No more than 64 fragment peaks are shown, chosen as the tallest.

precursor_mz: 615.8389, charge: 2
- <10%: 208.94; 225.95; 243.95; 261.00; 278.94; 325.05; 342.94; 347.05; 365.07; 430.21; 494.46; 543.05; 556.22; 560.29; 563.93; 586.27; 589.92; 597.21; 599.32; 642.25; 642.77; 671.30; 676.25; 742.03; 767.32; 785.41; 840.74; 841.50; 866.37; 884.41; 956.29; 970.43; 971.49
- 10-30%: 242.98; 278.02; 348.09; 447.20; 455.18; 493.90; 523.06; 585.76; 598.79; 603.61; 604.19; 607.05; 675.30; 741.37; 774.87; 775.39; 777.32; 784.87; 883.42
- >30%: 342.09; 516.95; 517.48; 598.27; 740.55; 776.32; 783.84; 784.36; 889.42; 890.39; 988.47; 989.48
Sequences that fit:
1) NQVITDIVSNK, 0.99
Molecular formula: C52H91N15O19
Calculated monoisotopic mass: 1229.6616 Da
Error: +1.4 ppm
Matched intensity: 53%
Specificity: one end was not made by the enzyme
Peak labels: {"b2-NH3": 225.95, "b2": 242.98, "y2": 261.00, "b3-NH3": 325.05, "b3": 342.09, "y3": 348.09, "y4-NH3": 430.21, "y4": 447.20, "b4": 455.18, "b5": 556.22, "y5": 560.29, "parent-H2O++": 607.05, "b6": 671.30, "y6": 675.30, "y6 iso1": 676.25, "b7-NH3": 767.32, "y7": 776.32, "y7 iso1": 777.32, "b7": 784.36, "b8-NH3": 866.37, "b8": 883.42, "b8 iso1": 884.41, "y8": 889.42, "y8 iso1": 890.39, "b9": 970.43, "y9": 988.47, "y9 iso1": 989.48}

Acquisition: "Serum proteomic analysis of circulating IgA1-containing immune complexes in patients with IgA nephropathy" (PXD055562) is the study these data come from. Sample details: organism: Homo sapiens; material: blood serum; extract: polymeric IgA1 fraction. Enzymatic digestion was performed using trypsin. Instrument | LTQ Orbitrap Velos. The fragment scans are low resolution (about ±0.5 m/z).